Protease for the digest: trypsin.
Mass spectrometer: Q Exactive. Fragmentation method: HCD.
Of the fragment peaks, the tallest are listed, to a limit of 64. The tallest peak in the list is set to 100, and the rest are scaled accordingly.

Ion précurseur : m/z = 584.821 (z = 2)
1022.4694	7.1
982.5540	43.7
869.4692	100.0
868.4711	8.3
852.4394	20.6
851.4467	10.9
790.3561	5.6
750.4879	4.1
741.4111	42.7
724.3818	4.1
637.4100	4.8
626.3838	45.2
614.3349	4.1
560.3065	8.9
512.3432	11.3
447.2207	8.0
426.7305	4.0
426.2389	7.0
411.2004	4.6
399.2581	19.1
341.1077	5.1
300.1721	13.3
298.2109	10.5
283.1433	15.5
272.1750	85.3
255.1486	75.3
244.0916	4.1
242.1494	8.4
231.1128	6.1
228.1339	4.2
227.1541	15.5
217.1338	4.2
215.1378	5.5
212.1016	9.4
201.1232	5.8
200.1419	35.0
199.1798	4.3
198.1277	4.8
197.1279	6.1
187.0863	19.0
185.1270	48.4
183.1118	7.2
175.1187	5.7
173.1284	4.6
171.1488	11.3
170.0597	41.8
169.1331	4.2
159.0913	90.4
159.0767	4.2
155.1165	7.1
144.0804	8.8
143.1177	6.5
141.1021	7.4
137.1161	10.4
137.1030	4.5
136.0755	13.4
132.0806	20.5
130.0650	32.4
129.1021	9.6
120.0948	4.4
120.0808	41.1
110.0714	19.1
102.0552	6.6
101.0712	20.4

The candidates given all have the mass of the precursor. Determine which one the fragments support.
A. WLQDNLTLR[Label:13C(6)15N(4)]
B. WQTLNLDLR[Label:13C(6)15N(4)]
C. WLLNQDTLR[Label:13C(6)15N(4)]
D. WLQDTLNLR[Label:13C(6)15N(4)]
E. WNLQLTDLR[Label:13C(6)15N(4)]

Choice A, WLQDNLTLR[Label:13C(6)15N(4)]. Looking at matched b and y ions, we get 9 for A, 3 for B, 6 for C, 7 for D and 3 for E.

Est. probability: 0.99
Fragment ions:
m/z 101.0712: imm Q
m/z 159.0913: imm W
m/z 185.1270: y1
m/z 197.1279: int. LT-H2O
m/z 215.1378: int. LT
m/z 228.1339: int. NL
m/z 242.1494: int. LQ
m/z 244.0916: int. QD
m/z 272.1750: a2
m/z 298.2109: y2
m/z 300.1721: b2
m/z 399.2581: y3
m/z 411.2004: b3-NH3
m/z 512.3432: y4
m/z 626.3838: y5
m/z 724.3818: y6-NH3
m/z 741.4111: y6
m/z 852.4394: y7-NH3
m/z 869.4692: y7
m/z 982.5540: y8